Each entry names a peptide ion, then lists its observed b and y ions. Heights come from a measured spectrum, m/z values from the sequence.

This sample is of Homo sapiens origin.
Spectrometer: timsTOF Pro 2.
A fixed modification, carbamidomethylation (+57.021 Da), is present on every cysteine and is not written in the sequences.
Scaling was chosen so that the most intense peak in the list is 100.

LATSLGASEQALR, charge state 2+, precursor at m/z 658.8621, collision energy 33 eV
286.176 30 b3
288.203 32 y2
373.208 28 b4
487.299 28 y4
614.351 34 b7
616.341 27 y5
701.383 27 b8
703.373 77 y6
774.410 36 y7
830.425 14 b9
831.432 100 y8
944.516 45 y9
958.484 14 b10
1031.548 16 y10
1132.596 12 y11
1203.633 26 y12

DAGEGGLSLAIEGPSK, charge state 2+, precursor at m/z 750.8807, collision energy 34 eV
187.071 9 b2
244.093 30 b3
331.198 9 y3
373.135 53 b4
388.219 37 y4
430.157 21 b5
487.178 23 b6
517.262 48 y5
600.262 49 b7
630.346 42 y6
687.294 48 b8
701.383 29 y7
800.378 18 b9
814.467 46 y8
871.416 21 b10
901.499 100 y9
984.500 24 b11
1014.583 15 y10
1071.604 15 y11
1113.542 8 b12
1128.626 52 y12
1170.564 2 b13
1257.668 2 y13
1314.690 11 y14

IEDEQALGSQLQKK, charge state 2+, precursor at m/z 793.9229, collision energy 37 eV
358.161 45 b3
516.350 62 y4
615.262 44 b5
644.409 38 y5
686.299 85 b6
731.441 69 y6
788.462 100 y7
799.383 26 b7
901.547 50 y8
943.437 44 b9
972.584 70 y9
1100.642 38 y10
1312.638 50 b12
1344.712 21 y12

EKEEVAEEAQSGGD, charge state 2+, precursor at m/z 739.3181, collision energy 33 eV
248.088 67 y3
258.145 28 b2
335.120 60 y4
387.187 89 b3
463.178 40 y5
516.230 60 b4
534.215 40 y6
615.298 72 b5
663.258 89 y7
686.336 46 b6
792.301 35 y8
815.378 45 b7
863.338 100 y9
944.421 15 b8
962.406 38 y10
1015.458 36 b9
1091.449 28 y11
1143.516 95 b10
1220.491 9 y12
1230.548 38 b11
1287.570 18 b12

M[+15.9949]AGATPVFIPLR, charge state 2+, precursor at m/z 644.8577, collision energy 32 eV
276.101 16 b3
347.138 14 b4
385.256 19 y3
448.186 13 b5
498.340 33 y4
644.307 15 b7
645.408 13 y5
744.477 11 y6
791.376 17 b8
841.529 100 y7
904.460 6 b9
942.577 7 y8
1013.614 12 y9
1070.636 3 y10
1141.673 7 y11

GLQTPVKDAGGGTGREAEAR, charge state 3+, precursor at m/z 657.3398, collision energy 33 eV
246.156 33 y2
299.171 38 b3
400.219 13 b4
446.236 25 y4
497.272 21 b5
530.760 36 y11++
566.279 40 y12++
575.278 15 y5
623.792 28 y13++
687.840 35 y14++
737.374 44 y15++
785.900 100 y16++
836.424 42 y17++
839.462 7 b8
862.932 47 b18++
900.453 65 y18++